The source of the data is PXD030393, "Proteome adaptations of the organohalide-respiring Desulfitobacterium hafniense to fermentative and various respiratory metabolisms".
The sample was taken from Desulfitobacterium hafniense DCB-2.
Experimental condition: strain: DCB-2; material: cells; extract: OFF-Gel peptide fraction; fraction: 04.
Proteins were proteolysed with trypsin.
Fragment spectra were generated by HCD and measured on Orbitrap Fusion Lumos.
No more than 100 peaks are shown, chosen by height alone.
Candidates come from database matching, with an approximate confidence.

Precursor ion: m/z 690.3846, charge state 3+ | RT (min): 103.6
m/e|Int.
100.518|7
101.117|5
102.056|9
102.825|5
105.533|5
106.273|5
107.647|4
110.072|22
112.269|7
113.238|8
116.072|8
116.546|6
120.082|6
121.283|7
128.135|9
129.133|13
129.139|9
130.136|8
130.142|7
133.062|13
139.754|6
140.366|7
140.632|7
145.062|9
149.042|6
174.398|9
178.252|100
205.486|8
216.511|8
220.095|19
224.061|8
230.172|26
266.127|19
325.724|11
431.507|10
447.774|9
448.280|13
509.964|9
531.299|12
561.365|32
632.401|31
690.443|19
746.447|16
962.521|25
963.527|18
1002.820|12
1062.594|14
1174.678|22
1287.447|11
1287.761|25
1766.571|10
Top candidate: (tmt)-FALANSEVLIHQPSISGG, probability 99%
Modified residues: a TMT 6/10/11-plex tag on the N-terminus
Theoretical neutral mass: 2068.1156 Da
Precursor error: +7.9 ppm
Bonds covered: 9 of 17
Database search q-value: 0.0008
Stretches of unproven order: F1-A2, S6-E7, V8-L9, H11-I15
Fragment matches: 561.365 is b3, 632.401 is b4, 230.172 is tag ion, 962.521 is b7, 1287.761 is b10, 1174.678 is b9, 110.072 is immonium H, 220.095 is y3, 963.527 is b7 iso1, 746.447 is b5, 129.133 is reporter, 133.062 is y2, 448.280 is b2, 128.135 is reporter, 129.139 is reporter, 102.056 is immonium E, 130.136 is reporter, 130.142 is reporter, 120.082 is immonium F